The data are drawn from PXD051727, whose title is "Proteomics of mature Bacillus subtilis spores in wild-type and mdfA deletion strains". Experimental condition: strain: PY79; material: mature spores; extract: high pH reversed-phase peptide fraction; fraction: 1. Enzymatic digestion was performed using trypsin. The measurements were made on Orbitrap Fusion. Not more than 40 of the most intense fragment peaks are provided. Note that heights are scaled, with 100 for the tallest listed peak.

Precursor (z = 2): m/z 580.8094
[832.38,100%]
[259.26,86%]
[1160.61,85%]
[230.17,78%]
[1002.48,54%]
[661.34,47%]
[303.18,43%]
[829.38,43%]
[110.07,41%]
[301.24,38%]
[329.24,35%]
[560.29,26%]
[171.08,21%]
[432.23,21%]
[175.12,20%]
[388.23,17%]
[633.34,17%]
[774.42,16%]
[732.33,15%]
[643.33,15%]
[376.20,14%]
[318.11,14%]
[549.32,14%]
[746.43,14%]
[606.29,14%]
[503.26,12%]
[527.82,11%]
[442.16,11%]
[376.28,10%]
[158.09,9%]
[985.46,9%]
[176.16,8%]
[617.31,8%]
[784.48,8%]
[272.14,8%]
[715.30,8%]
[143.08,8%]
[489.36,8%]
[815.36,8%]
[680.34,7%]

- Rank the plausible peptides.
  [+229.1629]-VPETESGGR
Estimated probability: 99%

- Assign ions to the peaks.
  158.09 -> y1-NH3; 175.12 -> y1; 230.17 -> cleaved tag; 272.14 -> y3-NH3; 301.24 -> a1; 329.24 -> b1; 376.20 -> y4; 606.29 -> y6; 815.36 -> y8-NH3; 832.38 -> y8; 1160.61 -> parent

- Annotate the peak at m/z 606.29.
  Ion y6 is the peak at m/z 606.29: the last 6 residues (TESGGR), charge 1+.

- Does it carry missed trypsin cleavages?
  Zero.